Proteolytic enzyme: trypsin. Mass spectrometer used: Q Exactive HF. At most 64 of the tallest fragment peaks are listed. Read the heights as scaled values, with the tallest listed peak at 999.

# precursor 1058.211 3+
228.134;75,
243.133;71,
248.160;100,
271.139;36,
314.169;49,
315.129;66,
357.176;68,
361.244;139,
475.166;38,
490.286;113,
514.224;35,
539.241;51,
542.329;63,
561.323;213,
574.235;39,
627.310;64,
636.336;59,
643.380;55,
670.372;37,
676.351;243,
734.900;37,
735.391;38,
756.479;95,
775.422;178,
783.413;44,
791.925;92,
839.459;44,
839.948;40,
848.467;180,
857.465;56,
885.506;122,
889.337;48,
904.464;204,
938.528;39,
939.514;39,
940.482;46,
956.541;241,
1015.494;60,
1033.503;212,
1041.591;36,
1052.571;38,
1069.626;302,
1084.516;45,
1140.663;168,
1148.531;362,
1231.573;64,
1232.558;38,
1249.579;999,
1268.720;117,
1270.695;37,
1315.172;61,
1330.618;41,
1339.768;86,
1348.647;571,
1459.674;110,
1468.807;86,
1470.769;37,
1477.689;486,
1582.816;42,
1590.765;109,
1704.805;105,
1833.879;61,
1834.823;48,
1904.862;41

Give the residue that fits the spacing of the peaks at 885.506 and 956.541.
The residue mass of alanine (A) is 71.037, which matches the gap of 71.035.

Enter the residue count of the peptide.
29 amino acid residues.

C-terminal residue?
K (lysine).

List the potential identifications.
VKSNLTLEAIAQAENLEVTDEEVDAELTK
Reliability: 0.99

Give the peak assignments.
228.134 (NL internal), 243.133 (LE internal), 248.160 (y2), 271.139 (AQA internal), 314.169 (LEA internal), 315.129 (AEN internal), 357.176 (ENL internal), 361.244 (y3), 475.166 (TDEE internal), 490.286 (y4), 542.329 (b5), 561.323 (y5), 643.380 (b6), 676.351 (y6), 734.900 (b14++), 775.422 (y7), 783.413 (b15-NH3++), 791.925 (b15++), 839.459 (b16-H2O++), 839.948 (b16-NH3++), 848.467 (b16++), 885.506 (b8), 904.464 (y8), 938.528 (b9-H2O), 939.514 (b9-NH3), 956.541 (b9), 1015.494 (y9-H2O), 1033.503 (y9), 1069.626 (b10), 1140.663 (b11), 1148.531 (y10), 1231.573 (y11-H2O), 1232.558 (y11-NH3), 1249.579 (y11), 1268.720 (b12), 1339.768 (b13), 1348.647 (y12), 1459.674 (y13-H2O), 1468.807 (b14), 1477.689 (y13), 1590.765 (y14), 1704.805 (y15)

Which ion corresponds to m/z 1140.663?
At m/z 1140.663 the ion is b11, which denotes the first 11 residues (VKSNLTLEAIA), charge 1+.

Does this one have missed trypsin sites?
Yes, 1; the enzyme did not cut after K2.

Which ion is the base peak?
You are looking at y11 at m/z 1249.579, which corresponds to the last 11 residues (TDEEVDAELTK), charge 1+.

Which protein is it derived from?
Trigger factor (tig, A0ABM5LZT8), residues 357 to 385.